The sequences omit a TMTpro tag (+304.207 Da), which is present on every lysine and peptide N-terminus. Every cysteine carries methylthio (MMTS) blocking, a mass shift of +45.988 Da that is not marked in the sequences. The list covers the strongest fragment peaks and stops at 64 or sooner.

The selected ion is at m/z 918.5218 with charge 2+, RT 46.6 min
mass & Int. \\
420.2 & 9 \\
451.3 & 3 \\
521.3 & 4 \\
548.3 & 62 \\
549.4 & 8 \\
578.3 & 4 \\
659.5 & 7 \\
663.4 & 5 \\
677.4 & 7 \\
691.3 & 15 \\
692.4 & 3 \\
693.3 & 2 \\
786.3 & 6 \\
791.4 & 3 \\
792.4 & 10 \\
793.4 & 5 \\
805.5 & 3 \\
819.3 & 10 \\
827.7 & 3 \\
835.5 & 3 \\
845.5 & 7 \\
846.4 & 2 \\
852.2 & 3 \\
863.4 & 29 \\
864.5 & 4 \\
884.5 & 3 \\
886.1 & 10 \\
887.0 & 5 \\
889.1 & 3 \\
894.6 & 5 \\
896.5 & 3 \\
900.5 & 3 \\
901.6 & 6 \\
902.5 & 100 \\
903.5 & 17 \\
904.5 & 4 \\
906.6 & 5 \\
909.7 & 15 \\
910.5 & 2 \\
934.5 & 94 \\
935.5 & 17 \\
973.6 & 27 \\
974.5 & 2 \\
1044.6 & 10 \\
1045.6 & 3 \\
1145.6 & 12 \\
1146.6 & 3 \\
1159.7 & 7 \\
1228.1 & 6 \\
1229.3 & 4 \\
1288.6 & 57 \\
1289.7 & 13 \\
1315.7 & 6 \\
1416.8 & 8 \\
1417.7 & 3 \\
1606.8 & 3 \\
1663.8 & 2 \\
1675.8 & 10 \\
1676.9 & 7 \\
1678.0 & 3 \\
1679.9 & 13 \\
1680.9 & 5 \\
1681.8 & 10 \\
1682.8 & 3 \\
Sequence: DTGLTAAPQEPK (confident)
Modified residues: only the fixed ones
Elemental formula: C68[13C]14H136N16[15N]4O26
Precursor error: +0.3 ppm
Matched intensity: 81%
Bonds covered: 11 of 11
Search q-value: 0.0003
Observed mass: 1835.029 Da
Stretches of unproven order: none
Ion assignments: 420.2 -> b1 | 451.3 -> y1 | 521.3 -> b2 | 548.3 -> y2 | 549.4 -> y2 iso1 | 578.3 -> b3 | 659.5 -> y3-H2O | 663.4 -> a4 | 677.4 -> y3 | 691.3 -> b4 | 692.4 -> b4 iso1 | 792.4 -> b5 | 793.4 -> b5 iso1 | 805.5 -> y4 | 835.5 -> a6 | 845.5 -> b6-H2O | 846.4 -> b6-H2O iso1 | 863.4 -> b6 | 864.5 -> b6 iso1 | 884.5 -> y5-H2O | 902.5 -> y5 | 903.5 -> y5 iso1 | 906.6 -> a7 | 909.7 -> precursor-H2O(2+) | 934.5 -> b7 | 935.5 -> b7 iso1 | 973.6 -> y6 | 974.5 -> y6 iso1 | 1044.6 -> y7 | 1045.6 -> y7 iso1 | 1145.6 -> y8 | 1146.6 -> y8 iso1 | 1159.7 -> b9 | 1288.6 -> b10 | 1289.7 -> b10 iso1 | 1315.7 -> y10 | 1416.8 -> y11 | 1417.7 -> y11 iso1

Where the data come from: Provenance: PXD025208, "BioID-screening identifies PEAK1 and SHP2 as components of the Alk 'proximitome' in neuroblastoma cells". The sample was sourced from Homo sapiens. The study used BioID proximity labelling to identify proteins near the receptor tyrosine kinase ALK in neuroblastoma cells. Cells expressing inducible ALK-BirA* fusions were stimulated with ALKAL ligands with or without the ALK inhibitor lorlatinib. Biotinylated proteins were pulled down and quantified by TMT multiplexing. Sample details: strain: neuroblastoma cell line expressing inducible ALK-BirA*; material: cells; extract: streptavidin pull-down of biotinylated proteins. Digestion enzyme: trypsin. Data were collected with CID fragmentation on Orbitrap Fusion Lumos. Expect fragment mass errors of up to 0.5 m/z.